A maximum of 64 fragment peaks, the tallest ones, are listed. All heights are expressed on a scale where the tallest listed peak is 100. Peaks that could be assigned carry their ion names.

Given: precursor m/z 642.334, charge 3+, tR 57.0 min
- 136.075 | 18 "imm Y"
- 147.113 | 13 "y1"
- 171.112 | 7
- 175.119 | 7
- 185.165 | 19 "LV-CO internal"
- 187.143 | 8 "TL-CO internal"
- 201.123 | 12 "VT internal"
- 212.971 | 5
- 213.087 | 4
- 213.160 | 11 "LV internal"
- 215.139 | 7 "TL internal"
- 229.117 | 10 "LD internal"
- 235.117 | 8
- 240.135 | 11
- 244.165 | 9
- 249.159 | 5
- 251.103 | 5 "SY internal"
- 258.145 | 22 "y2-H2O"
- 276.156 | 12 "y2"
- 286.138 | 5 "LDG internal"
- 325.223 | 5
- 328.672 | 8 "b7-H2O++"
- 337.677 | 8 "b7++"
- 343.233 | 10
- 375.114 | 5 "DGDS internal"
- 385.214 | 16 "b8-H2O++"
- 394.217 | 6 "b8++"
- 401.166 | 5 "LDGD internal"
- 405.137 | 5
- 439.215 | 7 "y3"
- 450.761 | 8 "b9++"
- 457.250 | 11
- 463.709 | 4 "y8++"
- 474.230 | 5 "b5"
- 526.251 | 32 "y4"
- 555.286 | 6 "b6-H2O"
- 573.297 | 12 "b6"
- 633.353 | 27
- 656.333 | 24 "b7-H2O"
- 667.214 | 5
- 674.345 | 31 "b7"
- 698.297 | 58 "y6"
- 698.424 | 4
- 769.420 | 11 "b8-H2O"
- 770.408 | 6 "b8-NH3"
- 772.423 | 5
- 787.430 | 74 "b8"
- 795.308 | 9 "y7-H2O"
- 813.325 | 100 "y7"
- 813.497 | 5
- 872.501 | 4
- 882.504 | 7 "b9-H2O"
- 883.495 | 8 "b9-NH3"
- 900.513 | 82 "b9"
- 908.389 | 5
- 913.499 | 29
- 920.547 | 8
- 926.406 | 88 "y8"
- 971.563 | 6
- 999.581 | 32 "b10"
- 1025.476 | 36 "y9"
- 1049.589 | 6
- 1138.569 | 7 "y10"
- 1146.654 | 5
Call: KSGNSVTLLVLDGDSYEK [near certain, 99%]
PTMs: none
Theoretical neutral mass: 1923.9789 Da
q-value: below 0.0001
Protein: Na(+)/H(+) exchange regulatory cofactor NHE-RF3 (PDZK1, Q3T0X8)
Organism: Bos taurus
Observed mass: 1923.980 Da
Order taken from the database: K1-S5, G13-D14

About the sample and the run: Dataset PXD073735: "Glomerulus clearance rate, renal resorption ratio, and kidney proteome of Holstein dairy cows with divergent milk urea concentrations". Species: Bos taurus. Sample details: strain: German Holstein; material: kidney cortex and medulla; medium: total mixed ration, 15% crude protein. The peptides come from proteins digested with trypsin. Which instrument? Q Exactive HF.